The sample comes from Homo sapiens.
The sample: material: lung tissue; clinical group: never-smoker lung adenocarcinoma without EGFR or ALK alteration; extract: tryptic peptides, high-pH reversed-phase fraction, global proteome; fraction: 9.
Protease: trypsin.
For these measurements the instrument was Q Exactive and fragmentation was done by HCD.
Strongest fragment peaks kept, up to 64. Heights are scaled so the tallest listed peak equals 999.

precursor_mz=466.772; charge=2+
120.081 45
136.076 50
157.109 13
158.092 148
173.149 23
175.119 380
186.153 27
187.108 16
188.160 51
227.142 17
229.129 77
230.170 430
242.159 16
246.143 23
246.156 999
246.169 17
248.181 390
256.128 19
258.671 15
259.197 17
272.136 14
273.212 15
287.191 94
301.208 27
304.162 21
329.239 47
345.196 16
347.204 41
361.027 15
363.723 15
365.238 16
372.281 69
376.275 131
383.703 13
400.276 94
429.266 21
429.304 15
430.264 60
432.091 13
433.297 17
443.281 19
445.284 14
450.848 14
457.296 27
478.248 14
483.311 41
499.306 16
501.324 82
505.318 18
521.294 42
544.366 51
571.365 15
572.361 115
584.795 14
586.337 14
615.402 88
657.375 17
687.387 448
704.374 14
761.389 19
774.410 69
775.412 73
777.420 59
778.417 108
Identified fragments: 175.119 = y1, 246.156 = y2, 287.191 = b1, 400.276 = b2, 501.324 = b3, 572.361 = b4, 687.387 = b5, 157.109 = y1-H2O, 158.092 = y1-NH3, 229.129 = y2-NH3, 483.311 = b3-H2O, 259.197 = a1, 372.281 = a2, 544.366 = a4, 230.170 = intact tag
Candidate: (+229.16)-GLTADAR, probability 95%
Matched intensity: 62%
Residues whose order the peaks leave open: none